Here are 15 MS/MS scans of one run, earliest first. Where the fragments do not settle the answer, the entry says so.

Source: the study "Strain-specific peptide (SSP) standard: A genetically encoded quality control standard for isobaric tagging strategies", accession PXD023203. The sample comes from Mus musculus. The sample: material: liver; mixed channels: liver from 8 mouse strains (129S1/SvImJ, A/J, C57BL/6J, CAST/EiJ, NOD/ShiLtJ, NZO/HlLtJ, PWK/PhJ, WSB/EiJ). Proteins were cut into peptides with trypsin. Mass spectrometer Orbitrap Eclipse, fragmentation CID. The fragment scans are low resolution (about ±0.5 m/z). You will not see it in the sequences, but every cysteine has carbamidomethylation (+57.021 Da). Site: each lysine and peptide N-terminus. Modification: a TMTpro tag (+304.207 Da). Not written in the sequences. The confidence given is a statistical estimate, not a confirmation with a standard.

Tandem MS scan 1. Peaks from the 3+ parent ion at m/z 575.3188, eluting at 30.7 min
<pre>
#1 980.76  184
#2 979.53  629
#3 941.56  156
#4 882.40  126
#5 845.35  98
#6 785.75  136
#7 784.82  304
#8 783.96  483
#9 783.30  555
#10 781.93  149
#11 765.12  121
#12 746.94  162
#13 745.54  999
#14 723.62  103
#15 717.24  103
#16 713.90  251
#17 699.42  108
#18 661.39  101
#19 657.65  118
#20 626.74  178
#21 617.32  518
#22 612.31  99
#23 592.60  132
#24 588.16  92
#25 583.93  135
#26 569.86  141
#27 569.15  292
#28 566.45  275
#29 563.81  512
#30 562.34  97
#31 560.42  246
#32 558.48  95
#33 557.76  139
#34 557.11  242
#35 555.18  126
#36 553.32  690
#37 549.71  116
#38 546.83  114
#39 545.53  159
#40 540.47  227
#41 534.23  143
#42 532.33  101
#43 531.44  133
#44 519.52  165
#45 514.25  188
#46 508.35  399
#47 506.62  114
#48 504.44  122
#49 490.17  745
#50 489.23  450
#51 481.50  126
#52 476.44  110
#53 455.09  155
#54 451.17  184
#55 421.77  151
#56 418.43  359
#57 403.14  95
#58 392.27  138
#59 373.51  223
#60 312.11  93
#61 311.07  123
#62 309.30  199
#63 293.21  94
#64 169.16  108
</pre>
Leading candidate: IAQQPVNEVEHR
Match confidence: confident, 99%
Chemical formula: C68[13C]7H123N21[15N]2O23
Explained intensity: 36%
Cleavages seen: 7 of 11
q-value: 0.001
From protein: NADH dehydrogenase [ubiquinone] iron-sulfur protein 6, mitochondrial (Ndufs6, P52503)
Ions assigned: y4 at 540.47 | y6 at 783.30 | y6++ at 392.27 | y7 at 882.40 | y8 at 979.53 | y8++ at 490.17 | b1 at 418.43 | b2 at 489.23 | b3 at 617.32 | b4 at 745.54 | b6 at 941.56 | b7-H2O++ at 519.52

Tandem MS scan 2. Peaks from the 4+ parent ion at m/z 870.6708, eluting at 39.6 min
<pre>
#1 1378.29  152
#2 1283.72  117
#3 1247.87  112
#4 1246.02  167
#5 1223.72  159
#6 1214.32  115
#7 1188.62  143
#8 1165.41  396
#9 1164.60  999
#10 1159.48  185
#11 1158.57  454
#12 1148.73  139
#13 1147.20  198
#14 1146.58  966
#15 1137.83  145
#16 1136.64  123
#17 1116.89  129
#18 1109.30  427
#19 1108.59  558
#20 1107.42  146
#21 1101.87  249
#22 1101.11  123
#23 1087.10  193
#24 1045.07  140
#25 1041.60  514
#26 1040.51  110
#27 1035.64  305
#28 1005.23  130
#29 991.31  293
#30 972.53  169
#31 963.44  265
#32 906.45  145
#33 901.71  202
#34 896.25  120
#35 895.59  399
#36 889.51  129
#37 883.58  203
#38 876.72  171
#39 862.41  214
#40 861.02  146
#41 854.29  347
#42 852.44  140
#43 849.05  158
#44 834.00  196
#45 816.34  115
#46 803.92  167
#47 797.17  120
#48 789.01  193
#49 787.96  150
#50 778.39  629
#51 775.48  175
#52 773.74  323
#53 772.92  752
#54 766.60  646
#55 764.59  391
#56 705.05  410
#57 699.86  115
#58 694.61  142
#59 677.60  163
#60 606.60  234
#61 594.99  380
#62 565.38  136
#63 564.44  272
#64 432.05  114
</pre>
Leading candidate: MQVDQEEPHTEEQQQQPQTPAENK plus a sodium ion in place of a proton (+21.982 Da), site not determined
Match confidence: probable, 90%
From protein: Heat shock 70 kDa protein 4 (Hspa4, Q61316)
Ions assigned: y3 at 694.61 | y5 at 862.41 | y5++ at 432.05 | y6 at 963.44 | y8 at 1188.62 | y8++ at 594.99 | y14++ at 991.31 | y15++ at 1041.60 | y17++ at 1158.57 | y17+++ at 772.92 | y20+++ at 901.71 | b2 at 564.44 | b4 at 778.39 | b5 at 906.45 | b6 at 1035.64 | b7 at 1164.60 | b9++ at 699.86 | b16++ at 1146.58 | b5-NH3 at 889.51 | b7 13C at 1165.41

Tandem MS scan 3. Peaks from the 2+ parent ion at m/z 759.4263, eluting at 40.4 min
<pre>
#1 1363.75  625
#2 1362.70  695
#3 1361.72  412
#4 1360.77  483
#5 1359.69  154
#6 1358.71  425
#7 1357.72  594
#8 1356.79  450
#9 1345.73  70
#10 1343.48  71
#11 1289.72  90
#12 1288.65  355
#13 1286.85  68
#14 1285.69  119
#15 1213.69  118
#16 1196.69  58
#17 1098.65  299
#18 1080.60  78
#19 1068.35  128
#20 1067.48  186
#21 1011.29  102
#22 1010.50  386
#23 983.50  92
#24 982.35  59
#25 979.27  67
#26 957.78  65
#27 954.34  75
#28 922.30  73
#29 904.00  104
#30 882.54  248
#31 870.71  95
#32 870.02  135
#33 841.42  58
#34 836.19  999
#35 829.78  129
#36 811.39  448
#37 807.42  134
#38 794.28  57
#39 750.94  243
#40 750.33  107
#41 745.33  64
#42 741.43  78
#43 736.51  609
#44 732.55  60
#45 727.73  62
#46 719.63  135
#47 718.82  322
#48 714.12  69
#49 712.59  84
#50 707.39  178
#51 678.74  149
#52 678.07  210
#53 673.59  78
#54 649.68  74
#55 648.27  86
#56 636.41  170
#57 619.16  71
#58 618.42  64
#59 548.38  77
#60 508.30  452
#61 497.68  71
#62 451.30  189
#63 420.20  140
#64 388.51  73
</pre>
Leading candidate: DS(fo)LYAQGK
Match confidence: probable, 90%
Chemical formula: C55[13C]14H110N12[15N]4O21
Explained intensity: 26%
Cleavages seen: 7 of 7
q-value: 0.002
Ions assigned: y1 at 451.30 | y2 at 508.30 | y3 at 636.41 | y4 at 707.39 | y6 at 983.50 | y7 at 1098.65 | b1 at 420.20 | b3 at 648.27 | b4 at 811.39 | b5 at 882.54 | b6 at 1010.50 | b7 at 1067.48 | y3-H2O at 618.42 | y7-H2O at 1080.60 | prec-H2O++ at 750.33 | b7 13C at 1068.35

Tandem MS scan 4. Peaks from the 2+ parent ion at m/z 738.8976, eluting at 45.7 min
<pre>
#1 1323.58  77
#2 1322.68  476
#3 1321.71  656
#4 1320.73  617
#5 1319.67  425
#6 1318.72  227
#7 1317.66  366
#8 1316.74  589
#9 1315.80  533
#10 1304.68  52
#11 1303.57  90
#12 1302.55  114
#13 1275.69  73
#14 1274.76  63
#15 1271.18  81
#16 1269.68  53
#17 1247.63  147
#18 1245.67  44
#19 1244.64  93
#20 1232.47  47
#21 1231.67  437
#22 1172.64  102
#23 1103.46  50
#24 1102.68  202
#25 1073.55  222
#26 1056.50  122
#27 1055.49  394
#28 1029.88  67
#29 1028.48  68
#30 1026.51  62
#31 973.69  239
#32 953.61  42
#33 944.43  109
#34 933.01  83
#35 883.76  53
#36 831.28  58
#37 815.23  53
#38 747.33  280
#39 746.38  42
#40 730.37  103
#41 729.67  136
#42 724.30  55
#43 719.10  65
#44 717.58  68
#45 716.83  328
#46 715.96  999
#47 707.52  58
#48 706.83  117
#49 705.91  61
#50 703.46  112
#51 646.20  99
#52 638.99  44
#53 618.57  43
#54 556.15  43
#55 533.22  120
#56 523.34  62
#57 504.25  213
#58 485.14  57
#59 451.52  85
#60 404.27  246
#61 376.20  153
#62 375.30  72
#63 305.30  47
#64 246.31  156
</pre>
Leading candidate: VT(fo)LTPEEEAR
Match confidence: probable, 90%
Chemical formula: C57[13C]7H106N14[15N]2O23
Explained intensity: 27%
Cleavages seen: 8 of 9
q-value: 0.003
From protein: L-lactate dehydrogenase A chain (Ldha, P06151)
Ions assigned: y2 at 246.31 | y3 at 375.30 | y4 at 504.25 | y6 at 730.37 | y7 at 831.28 | y8 at 944.43 | y9 at 1073.55 | b1 at 404.27 | b2 at 533.22 | b3 at 646.20 | b4 at 747.33 | b6 at 973.69 | b7 at 1102.68 | b8 at 1231.67 | b9 at 1302.55 | a1 at 376.20 | a3 at 618.57 | a9 at 1274.76 | b9 13C at 1303.57

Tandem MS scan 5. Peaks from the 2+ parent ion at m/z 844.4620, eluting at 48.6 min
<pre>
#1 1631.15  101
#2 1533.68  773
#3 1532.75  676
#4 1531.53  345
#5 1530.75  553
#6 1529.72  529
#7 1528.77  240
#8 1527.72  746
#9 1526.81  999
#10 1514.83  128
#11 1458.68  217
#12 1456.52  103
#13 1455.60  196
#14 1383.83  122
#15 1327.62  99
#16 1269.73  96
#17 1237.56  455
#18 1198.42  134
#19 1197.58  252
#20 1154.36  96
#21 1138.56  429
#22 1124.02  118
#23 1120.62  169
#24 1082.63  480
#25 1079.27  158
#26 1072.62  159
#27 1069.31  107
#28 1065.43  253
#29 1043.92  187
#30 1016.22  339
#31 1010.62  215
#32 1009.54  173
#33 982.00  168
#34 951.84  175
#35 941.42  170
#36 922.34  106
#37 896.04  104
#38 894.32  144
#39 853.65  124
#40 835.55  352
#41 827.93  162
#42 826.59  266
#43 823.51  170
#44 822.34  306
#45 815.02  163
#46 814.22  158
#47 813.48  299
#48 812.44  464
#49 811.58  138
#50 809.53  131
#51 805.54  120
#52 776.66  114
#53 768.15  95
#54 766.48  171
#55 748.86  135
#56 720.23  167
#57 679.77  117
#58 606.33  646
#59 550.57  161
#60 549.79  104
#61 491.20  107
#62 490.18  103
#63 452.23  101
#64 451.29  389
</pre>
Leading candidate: WDQTSSEVK
Match confidence: confident, 99%
Chemical formula: C62[13C]14H120N14[15N]4O24
Explained intensity: 26%
Cleavages seen: 7 of 8
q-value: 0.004
From protein: Retinol dehydrogenase 7 (Rdh7, O88451)
Ions assigned: y1 at 451.29 | y4 at 766.48 | y5 at 853.65 | y7 at 1082.63 | y8 at 1197.58 | b1 at 491.20 | b2 at 606.33 | b5 at 922.34 | b6 at 1009.54 | b7 at 1138.56 | b8 at 1237.56 | b7-H2O at 1120.62 | prec-H2O++ at 835.55 | y1 13C at 452.23 | y8 13C at 1198.42

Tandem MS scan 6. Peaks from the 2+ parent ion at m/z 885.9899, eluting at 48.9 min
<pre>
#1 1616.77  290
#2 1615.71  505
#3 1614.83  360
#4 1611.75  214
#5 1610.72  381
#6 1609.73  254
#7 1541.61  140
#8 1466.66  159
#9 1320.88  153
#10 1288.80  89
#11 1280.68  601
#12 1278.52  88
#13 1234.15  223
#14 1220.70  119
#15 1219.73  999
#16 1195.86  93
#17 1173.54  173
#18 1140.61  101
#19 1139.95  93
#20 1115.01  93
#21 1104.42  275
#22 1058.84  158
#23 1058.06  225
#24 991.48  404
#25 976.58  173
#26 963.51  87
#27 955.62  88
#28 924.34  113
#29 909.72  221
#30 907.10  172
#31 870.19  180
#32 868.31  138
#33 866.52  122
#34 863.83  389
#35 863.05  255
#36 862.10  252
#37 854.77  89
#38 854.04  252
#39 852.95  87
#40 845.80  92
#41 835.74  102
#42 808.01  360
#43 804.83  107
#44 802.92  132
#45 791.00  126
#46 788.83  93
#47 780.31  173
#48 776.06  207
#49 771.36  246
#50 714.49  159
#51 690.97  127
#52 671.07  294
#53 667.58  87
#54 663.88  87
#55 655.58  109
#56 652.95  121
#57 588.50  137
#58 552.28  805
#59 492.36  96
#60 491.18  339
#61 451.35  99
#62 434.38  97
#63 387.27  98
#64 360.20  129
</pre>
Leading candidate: ADGS(fo)TQVIDTK
Match confidence: possible, 40%
Other contenders: ADGST(fo)QVIDTK, unlikely, 35%; none of these, unlikely, 25%
Localization is not certain.
Ions assigned under the best match: y1 at 451.35 | y2 at 552.28 | y4 at 780.31 | y9 at 1280.68 | b2 at 491.18 | b7 at 991.48 | b8 at 1104.42 | b9 at 1219.73 | b2 13C at 492.36 | b9 13C at 1220.70

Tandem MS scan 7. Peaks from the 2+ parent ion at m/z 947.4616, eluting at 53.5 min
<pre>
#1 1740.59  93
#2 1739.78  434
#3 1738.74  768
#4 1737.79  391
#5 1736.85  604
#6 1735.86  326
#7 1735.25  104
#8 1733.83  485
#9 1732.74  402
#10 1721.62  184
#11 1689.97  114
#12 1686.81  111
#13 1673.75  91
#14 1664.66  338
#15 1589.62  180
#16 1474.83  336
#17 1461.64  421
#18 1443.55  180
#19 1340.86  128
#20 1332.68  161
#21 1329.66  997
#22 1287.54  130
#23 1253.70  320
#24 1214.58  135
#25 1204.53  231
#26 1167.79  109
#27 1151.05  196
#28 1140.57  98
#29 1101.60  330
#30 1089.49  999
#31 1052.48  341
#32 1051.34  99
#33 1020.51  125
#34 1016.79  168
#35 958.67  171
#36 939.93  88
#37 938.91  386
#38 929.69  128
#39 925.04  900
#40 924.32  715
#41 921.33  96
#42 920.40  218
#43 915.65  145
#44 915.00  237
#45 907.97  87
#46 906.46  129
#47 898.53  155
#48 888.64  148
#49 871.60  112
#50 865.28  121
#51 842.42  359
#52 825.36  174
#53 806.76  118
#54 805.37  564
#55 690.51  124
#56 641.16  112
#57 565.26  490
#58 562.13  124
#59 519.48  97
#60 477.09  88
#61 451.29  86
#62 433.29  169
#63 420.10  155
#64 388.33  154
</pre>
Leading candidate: QEQDTYALSS(fo)YTR
Match confidence: possible, 40%
Other contenders: QEQDTYALSSYT(fo)R, unlikely, 35%; QEQDTYALS(fo)SYTR, unlikely, 15%
Localization is not certain.
From protein: Acetyl-CoA acetyltransferase, mitochondrial (Acat1, Q8QZT1)
Ions assigned under the best match: y5 at 641.16 | y7 at 825.36 | y9 at 1089.49 | y10 at 1204.53 | y11 at 1332.68 | y12 at 1461.64 | b1 at 433.29 | b4 at 805.37 | b5 at 906.46 | b7 at 1140.57 | b8 at 1253.70 | y12-H2O at 1443.55 | b6-NH3 at 1052.48 | prec-H2O++ at 938.91

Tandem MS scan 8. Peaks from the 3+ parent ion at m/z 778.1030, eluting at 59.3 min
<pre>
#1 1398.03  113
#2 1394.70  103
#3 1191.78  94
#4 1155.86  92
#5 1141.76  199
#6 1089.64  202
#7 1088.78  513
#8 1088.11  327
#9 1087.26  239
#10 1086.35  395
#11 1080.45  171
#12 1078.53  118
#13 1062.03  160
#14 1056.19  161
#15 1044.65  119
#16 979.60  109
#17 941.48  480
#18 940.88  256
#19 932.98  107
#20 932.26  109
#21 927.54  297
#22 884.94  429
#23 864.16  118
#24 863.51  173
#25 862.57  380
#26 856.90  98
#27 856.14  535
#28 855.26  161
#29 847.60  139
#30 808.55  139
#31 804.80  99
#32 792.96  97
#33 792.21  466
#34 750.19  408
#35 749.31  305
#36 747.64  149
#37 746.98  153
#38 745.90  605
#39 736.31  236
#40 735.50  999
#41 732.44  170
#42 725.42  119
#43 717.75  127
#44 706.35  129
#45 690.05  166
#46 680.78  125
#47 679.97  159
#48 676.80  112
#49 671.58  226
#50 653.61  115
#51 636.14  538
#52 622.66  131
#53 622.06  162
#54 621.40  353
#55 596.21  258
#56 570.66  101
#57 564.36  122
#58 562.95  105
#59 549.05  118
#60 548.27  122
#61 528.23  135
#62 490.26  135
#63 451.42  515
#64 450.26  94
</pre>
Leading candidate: ANGHLEQTDAQIQGLK picked at isotope +1
Match confidence: possible, 50%
Other contenders: AN(deam)GHLEQTDAQIQGLK, possible, 45%
The 1 Da shift has two readings: isotope or deamidation.
From protein: C-type lectin domain family 4 member F (Clec4f, P70194)
Ions assigned under the best match: y1 at 451.42 | y2 at 564.36 | y3 at 621.40 | y4 at 749.31 | y5 at 862.57 | b2 at 490.26 | b9++ at 636.14 | b10++ at 671.58 | b11++ at 735.50 | b12++ at 792.21 | b13++ at 856.14 | b14++ at 884.94 | b15++ at 941.48 | y4-NH3 at 732.44 | y7-NH3 at 1044.65 | y5 13C at 863.51

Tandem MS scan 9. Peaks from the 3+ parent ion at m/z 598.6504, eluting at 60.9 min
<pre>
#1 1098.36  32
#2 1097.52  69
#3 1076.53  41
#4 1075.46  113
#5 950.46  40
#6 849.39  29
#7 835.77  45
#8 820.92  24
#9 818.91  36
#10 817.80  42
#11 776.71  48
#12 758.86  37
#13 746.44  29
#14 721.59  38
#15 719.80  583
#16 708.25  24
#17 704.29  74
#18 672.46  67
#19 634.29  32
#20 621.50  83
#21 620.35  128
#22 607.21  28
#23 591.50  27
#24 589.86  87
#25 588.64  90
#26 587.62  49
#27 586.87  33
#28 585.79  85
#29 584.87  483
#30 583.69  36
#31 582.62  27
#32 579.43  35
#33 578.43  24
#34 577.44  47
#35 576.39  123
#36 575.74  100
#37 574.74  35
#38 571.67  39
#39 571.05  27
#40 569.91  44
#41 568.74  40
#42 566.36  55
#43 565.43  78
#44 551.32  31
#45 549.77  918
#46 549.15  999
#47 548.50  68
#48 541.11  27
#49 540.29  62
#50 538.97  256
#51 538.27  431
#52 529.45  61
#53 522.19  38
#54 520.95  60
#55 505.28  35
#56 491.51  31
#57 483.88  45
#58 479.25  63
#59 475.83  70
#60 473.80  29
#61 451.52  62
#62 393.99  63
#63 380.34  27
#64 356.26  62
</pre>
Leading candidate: SVEVPEELQVHSH
Match confidence: confident, 99%
Chemical formula: C72[13C]7H125N19[15N]2O26
Explained intensity: 13%
Cleavages seen: 5 of 12
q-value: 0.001
From protein: 2-oxoadipate dehydrogenase complex component E1 (Dhtkd1, A2ATU0)
Ions assigned: y4 at 479.25 | y5 at 607.21 | y7 at 849.39 | y9 at 1075.46 | b3 at 620.35 | y9++ or b7++ at 538.27 | y9 13C at 1076.53

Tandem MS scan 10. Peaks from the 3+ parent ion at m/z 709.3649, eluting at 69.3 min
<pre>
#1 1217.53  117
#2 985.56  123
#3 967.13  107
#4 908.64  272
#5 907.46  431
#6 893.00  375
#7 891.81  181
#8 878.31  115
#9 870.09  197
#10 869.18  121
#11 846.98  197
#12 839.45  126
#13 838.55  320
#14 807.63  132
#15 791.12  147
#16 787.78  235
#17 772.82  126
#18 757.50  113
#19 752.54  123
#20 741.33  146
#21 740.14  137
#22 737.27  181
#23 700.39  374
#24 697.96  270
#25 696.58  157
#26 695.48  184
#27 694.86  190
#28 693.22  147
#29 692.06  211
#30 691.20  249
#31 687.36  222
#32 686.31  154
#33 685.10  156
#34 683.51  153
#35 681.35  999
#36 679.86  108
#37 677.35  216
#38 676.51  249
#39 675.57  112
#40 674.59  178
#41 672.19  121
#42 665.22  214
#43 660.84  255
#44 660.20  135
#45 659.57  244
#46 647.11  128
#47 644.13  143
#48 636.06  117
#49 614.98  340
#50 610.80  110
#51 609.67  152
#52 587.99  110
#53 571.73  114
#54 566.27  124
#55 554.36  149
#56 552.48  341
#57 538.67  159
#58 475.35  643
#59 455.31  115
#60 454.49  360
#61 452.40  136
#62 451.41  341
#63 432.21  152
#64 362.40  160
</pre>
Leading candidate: SPAVFTPTDEETIQER picked at isotope +2
Match confidence: unlikely, 30%
Other contenders: none of these, likely, 70%
Ions assigned: y3 at 432.21 | y10 at 1217.53 | y10++ at 609.67 | y11++ at 660.20 | b6 at 907.46 | b6++ at 454.49 | b11++ at 740.14 | b13++ at 846.98 | b6 13C at 908.64

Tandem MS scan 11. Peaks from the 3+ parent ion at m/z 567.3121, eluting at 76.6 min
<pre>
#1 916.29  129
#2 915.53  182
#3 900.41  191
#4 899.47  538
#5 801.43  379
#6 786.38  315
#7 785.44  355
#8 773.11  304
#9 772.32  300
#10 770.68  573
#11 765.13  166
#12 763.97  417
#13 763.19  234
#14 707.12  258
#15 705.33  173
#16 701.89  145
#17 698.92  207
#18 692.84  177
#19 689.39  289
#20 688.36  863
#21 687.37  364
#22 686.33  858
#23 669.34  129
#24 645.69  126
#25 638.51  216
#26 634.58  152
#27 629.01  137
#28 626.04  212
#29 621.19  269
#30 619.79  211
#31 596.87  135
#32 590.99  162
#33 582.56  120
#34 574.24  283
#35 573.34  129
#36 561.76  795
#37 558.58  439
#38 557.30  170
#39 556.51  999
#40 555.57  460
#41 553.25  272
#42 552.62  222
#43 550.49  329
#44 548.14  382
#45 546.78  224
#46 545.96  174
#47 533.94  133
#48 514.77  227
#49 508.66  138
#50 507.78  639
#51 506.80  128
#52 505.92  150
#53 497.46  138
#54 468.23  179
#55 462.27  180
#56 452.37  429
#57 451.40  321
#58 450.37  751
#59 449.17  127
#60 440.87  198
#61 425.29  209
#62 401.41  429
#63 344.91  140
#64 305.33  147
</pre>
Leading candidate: PGDNLNVNFHLR
Match confidence: confident, 99%
Chemical formula: C69[13C]7H119N21[15N]2O21
Explained intensity: 35%
Cleavages seen: 7 of 11
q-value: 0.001
From protein: Complement C3 (C3, P01027)
Ions assigned: y3 at 425.29 | y5 at 686.33 | y6 at 785.44 | y7 at 899.47 | y7++ at 450.37 | b3 at 574.24 | b4 at 688.36 | b5 at 801.43 | b6 at 915.53 | b7++ at 507.78 | b9++ at 638.51 | b10++ at 707.12 | y5-NH3 at 669.34 | y5 13C at 687.37 | b4 13C at 689.39 | y7 13C at 900.41

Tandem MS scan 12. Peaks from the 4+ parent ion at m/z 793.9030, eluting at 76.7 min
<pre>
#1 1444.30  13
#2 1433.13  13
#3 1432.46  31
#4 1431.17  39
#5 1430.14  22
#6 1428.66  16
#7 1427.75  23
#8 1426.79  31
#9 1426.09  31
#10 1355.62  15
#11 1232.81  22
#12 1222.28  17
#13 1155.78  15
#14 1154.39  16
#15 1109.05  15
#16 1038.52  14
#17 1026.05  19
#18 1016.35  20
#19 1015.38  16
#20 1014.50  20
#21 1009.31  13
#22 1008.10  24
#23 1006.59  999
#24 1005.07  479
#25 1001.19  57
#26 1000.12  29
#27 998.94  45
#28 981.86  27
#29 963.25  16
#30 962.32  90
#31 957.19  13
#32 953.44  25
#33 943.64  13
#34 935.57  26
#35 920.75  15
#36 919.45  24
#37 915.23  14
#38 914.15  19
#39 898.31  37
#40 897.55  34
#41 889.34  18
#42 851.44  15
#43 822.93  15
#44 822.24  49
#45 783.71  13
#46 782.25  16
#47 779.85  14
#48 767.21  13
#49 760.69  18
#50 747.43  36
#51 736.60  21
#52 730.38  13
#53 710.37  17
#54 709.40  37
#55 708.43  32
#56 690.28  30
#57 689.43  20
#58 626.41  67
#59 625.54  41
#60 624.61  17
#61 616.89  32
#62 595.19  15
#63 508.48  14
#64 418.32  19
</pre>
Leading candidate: LYQPEYQEVSTEEQREEISGK, carrying a sodium ion in place of a proton (+21.982 Da) at an undetermined site
Match confidence: possible, 40%
Other contenders: none of these, possible, 60%
Ions assigned: y4 at 708.43 | y18+++ at 822.24 | b3 at 709.40 | b12++ at 897.55 | b13++ at 962.32 | b3 13C at 710.37

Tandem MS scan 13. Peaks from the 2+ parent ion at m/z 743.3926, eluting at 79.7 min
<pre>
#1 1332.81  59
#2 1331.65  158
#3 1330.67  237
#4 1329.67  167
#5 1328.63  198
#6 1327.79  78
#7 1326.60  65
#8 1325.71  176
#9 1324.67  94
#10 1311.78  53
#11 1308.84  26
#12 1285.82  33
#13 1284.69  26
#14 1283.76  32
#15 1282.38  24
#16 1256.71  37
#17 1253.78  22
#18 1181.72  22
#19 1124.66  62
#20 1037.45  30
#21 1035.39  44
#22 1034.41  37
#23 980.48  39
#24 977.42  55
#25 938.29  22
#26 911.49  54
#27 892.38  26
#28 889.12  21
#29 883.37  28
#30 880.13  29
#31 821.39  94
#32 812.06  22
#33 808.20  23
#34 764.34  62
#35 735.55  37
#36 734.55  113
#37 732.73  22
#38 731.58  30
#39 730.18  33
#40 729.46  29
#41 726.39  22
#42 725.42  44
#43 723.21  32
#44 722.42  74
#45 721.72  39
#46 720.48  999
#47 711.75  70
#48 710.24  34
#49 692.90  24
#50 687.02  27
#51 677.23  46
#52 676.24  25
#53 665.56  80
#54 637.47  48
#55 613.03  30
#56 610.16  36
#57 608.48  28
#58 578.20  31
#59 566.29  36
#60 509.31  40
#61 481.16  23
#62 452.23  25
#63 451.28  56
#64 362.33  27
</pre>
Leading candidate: GFGVVFS(fo)NGNR
Match confidence: unlikely, 30%
Other contenders: none of these, likely, 70%
Ions assigned: y6 at 722.42 | y7 at 821.39 | y9 at 977.42 | y10 at 1124.66 | b1 at 362.33 | b2 at 509.31 | b3 at 566.29 | b4 at 665.56 | b6 at 911.49 | b10 at 1311.78 | a4 at 637.47 | prec-H2O++ at 734.55

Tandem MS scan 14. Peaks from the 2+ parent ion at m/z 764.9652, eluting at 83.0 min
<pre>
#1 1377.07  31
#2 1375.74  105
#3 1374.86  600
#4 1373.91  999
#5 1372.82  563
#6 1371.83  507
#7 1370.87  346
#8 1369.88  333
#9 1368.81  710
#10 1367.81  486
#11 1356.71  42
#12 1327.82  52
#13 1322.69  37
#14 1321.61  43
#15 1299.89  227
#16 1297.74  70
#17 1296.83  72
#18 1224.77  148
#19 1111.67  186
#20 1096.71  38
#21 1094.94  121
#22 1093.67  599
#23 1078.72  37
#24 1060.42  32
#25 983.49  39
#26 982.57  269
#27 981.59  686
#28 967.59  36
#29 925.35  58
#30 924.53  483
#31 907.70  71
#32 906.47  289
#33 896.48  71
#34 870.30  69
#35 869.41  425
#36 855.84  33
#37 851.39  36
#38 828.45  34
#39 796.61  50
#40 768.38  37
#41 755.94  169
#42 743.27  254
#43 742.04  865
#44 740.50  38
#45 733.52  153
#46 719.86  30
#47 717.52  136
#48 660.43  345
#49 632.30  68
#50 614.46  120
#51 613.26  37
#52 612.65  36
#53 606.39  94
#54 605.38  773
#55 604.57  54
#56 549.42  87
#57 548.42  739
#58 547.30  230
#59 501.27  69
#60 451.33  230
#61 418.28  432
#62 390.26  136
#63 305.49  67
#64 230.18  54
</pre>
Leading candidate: LT(fo)ITYGPK
Match confidence: probable, 90%
Chemical formula: C59[13C]14H119N11[15N]4O19
Explained intensity: 43%
Cleavages seen: 7 of 7
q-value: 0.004
From protein: Fatty acid-binding protein, liver (Fabp1, P12710)
Ions assigned: y1 at 451.33 | y2 at 548.42 | y3 at 605.38 | y4 at 768.38 | y5 at 869.41 | y6 at 982.57 | y7 at 1111.67 | b1 at 418.28 | b2 at 547.30 | b3 at 660.43 | b5 at 924.53 | b6 at 981.59 | b7 at 1078.72 | y5-H2O at 851.39 | b5-H2O at 906.47 | a1 at 390.26 | a3 at 632.30 | a4 at 733.52 | a5 at 896.48 | prec-H2O++ at 755.94 | y2 13C at 549.42 | y3 13C at 606.39 | y5 13C at 870.30 | b5 13C at 925.35 | y6 13C at 983.49

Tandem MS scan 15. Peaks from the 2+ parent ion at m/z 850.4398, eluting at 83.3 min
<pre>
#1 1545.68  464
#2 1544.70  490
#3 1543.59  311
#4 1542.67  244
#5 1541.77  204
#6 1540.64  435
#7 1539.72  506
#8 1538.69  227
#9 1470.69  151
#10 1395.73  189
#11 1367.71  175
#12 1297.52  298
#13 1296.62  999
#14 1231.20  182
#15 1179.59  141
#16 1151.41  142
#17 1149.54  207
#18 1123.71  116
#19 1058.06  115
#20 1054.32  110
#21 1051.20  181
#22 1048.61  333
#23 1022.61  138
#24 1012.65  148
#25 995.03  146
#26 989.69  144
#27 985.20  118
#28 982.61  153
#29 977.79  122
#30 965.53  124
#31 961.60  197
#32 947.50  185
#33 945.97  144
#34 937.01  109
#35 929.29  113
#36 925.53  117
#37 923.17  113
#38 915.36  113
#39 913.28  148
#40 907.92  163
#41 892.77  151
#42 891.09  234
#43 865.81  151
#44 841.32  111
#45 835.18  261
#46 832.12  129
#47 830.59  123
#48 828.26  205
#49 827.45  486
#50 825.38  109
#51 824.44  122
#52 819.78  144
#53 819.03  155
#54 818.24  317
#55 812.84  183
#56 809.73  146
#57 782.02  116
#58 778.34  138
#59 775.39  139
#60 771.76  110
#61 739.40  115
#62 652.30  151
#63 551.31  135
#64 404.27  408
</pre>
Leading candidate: VFTSWT(fo)GGGAAASR
Match confidence: likely, 70%
Other contenders: VFTSWTGGGAAAS(fo)R, unlikely, 15%; none of these, unlikely, 15%
Localization is not certain.
From protein: Protease 1 (P15636)
Ions assigned under the best match: y9 at 775.39 | y10 at 961.60 | y11 at 1048.61 | y12 at 1149.54 | y13 at 1296.62 | b2 at 551.31 | b3 at 652.30 | b4 at 739.40 | b5 at 925.53 | b11 at 1367.71 | y4 or b1 at 404.27 | prec-H2O++ at 841.32 | y13 13C at 1297.52